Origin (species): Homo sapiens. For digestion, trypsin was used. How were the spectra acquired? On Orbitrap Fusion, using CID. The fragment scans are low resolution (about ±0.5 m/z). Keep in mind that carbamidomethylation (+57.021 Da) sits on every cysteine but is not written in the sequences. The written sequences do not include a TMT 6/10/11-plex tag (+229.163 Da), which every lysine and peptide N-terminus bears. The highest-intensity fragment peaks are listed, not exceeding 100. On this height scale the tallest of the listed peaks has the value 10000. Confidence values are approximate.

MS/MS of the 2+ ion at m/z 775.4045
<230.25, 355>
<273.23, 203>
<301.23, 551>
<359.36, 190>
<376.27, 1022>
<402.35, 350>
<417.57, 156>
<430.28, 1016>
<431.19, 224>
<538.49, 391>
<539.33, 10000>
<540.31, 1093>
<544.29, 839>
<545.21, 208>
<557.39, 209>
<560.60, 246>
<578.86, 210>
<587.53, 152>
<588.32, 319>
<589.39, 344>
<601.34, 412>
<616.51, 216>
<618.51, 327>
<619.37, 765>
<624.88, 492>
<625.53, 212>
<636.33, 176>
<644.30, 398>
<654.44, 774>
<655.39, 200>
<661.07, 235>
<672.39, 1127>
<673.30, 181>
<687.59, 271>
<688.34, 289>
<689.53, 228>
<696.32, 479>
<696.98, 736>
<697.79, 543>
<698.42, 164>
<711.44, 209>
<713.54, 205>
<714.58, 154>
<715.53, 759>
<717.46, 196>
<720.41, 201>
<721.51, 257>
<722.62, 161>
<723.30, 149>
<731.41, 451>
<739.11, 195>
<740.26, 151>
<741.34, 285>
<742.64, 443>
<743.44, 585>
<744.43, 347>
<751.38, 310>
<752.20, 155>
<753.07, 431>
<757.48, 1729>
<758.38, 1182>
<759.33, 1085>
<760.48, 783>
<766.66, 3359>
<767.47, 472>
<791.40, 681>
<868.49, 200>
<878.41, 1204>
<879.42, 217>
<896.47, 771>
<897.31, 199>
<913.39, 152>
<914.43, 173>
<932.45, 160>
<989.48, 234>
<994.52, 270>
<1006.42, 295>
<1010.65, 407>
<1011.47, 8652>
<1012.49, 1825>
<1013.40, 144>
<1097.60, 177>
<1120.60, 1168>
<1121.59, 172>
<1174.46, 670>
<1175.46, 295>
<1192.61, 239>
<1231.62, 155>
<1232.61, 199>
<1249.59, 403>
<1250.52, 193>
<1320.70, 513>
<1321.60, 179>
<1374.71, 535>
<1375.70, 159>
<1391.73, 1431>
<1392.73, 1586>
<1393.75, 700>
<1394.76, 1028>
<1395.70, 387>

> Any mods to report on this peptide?
None.

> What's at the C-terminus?
K = lysine.

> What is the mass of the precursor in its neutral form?
Neutral mass = 2 × (m/z − 1.00728) = 1548.794 Da.

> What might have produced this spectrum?
AENQSHDYK
Confidence in the match: 99%

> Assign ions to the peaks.
539.33 → y2
1011.47 → b7
766.66 → precursor-H2O^2
1012.49 → b7+i
878.41 → y5
1120.60 → y7
672.39 → b4
540.31 → y2+i
376.27 → y1
430.28 → b2
544.29 → b3
896.47 → b6
791.40 → y4
1174.46 → b8
301.23 → b1
731.41 → a5
1249.59 → y8
402.35 → a2
1175.46 → b8+i
1006.42 → y6
741.34 → b5-H2O
994.52 → b7-NH3
989.48 → y6-NH3
431.19 → b2+i
545.21 → b3+i
273.23 → a1
868.49 → a6
897.31 → b6+i
1250.52 → y8+i
673.30 → b4+i
1121.59 → y7+i

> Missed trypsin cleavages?
None were missed.

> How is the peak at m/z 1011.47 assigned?
The annotation at m/z 1011.47 is b7, which stands for the first 7 residues (AENQSHD), charge 1+.